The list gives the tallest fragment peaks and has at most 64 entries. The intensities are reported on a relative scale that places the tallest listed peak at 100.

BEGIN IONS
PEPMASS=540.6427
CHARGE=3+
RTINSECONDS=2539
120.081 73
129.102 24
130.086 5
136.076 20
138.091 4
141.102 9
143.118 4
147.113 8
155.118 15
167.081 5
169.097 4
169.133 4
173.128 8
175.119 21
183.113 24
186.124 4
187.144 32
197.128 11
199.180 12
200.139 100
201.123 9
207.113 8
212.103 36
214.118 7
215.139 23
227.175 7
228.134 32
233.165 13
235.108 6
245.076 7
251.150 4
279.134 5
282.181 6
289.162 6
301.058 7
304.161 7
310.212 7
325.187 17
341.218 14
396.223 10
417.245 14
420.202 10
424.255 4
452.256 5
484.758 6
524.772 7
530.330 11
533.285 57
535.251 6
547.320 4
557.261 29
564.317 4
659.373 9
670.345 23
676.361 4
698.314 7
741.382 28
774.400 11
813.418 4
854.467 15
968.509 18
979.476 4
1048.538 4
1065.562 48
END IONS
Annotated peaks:
- 175.119: y1 +R
- 289.162: y2 +N
- 420.202: y3 +M
- 557.261: y4 +H
- 279.134: y4^2
- 670.345: y5 +I
- 741.382: y6 +A
- 854.467: y7 +L
- 968.509: y8 +N
- 484.758: y8^2
- 1065.562: y9 +P
- 533.285: y9^2
- 228.134: b2 +NL
- 341.218: b3 +L
- 1048.538: y9-NH3
- 524.772: y9-NH3^2
- 424.255: b4-H2O
- 200.139: a2
- 187.144: internal LT-CO
- 197.128: internal LT-H2O
- 199.180: internal LL-CO
- 212.103: internal PN
- 215.139: internal LT
- 227.175: internal LL
- 251.150: internal IH
- 325.187: internal IPN
- 396.223: internal PNLA
ID: NLLTIPNLAIHMNR (prob. 0.99)
Modified residues: none; Bonds covered: 11 of 13; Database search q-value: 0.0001; Precursor neutral mass: 1618.906 Da

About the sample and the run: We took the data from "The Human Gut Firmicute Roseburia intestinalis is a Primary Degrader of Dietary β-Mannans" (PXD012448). The biological material was derived from Roseburia intestinalis L1-82. Experimental condition: strain: L1-82; genome: PRJNA30005; medium: YCFA with 0.5% glucose; time: mid-exponential phase. For digestion, trypsin was used. The peptide ions were fragmented by HCD; the mass spectrometer was Q Exactive.